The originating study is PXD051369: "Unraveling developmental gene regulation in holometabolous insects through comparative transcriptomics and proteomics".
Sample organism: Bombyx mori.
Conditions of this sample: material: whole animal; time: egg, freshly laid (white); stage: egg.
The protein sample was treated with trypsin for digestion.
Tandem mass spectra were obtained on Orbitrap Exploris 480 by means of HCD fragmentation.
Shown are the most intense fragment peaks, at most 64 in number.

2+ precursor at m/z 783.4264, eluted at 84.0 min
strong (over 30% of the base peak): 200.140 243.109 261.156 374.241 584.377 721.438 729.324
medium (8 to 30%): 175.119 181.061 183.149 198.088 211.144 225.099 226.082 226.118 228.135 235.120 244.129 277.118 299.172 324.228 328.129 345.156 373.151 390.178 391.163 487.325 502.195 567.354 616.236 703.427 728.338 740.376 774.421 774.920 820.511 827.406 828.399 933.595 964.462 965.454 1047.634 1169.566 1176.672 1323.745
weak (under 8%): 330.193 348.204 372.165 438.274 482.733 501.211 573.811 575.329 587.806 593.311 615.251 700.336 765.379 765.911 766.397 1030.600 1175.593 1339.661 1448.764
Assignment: QNFENLVHPILNK, 99%
Chemical formula: C71H112N20O20; Precursor mass error: +1.3 ppm; Bonds covered: 10 of 12; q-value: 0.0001; Source protein: 97 kDa heat shock protein (101745384, A0A8R2C6R9); Residues: 790-802
Peak annotations:
  183.15 int(PI-CO)
  200.14 int(NL-CO)
  211.14 int(PI)
  225.10 b2-H2O
  226.08 b2-NH3
  228.14 int(NL)
  235.12 int(HP)
  243.11 b2
  244.13 y2-NH3
  261.16 y2
  277.12 int(FE)
  324.23 int(PIL)
  348.20 int(HPI)
  372.17 b3-H2O
  373.15 b3-NH3
  374.24 y3
  390.18 b3
  391.16 int(NFE)
  438.27 int(PILN)
  482.73 b8-H2O^2
  487.33 y4
  501.21 b4-H2O
  502.20 b4-NH3
  567.35 y5-NH3
  584.38 y5
  587.81 b10-H2O^2
  615.25 b5-H2O
  616.24 b5-NH3
  721.44 y6
  728.34 b6-H2O
  729.32 b6-NH3
  774.42 precursor-H2O^2
  774.92 precursor-NH3^2
  820.51 y7
  827.41 b7-H2O
  933.60 y8
  964.46 b8-H2O
  965.45 b8-NH3
  1030.60 y9-NH3
  1047.63 y9
  1175.59 b10-NH3
  1176.67 y10
  1323.75 y11